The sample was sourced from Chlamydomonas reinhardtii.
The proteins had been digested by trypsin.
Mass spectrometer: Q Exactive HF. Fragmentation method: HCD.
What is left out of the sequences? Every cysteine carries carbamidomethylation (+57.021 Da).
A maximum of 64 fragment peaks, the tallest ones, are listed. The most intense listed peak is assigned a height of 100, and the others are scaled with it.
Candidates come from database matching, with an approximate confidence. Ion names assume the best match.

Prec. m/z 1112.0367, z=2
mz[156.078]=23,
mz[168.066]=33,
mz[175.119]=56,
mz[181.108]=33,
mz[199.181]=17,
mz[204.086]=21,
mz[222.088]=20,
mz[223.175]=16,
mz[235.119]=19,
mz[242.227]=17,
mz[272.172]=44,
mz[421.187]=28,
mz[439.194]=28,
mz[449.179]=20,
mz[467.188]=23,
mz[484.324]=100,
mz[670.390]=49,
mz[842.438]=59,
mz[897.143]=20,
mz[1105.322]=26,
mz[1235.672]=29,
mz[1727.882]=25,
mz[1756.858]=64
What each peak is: 175.119 y1 +R, 272.172 y2 +P, 484.324 y4 +LV, 670.390 y6 +AD, 1235.672 y11, 1756.858 y15, 467.188 b4, 449.179 b4-H2O, 439.194 a4, 235.119 HP internal
Assignment: EEAHPYCTTIVHDADLVPR, probable, 90%
Error: +7.3 ppm; Explained intensity: 56%; Species: Chlamydomonas reinhardtii; Precursor neutral mass: 2222.059 Da; Residues whose order the peaks leave open: E1-H4, P5-T8, T9-D13, A14-D15, L16-V17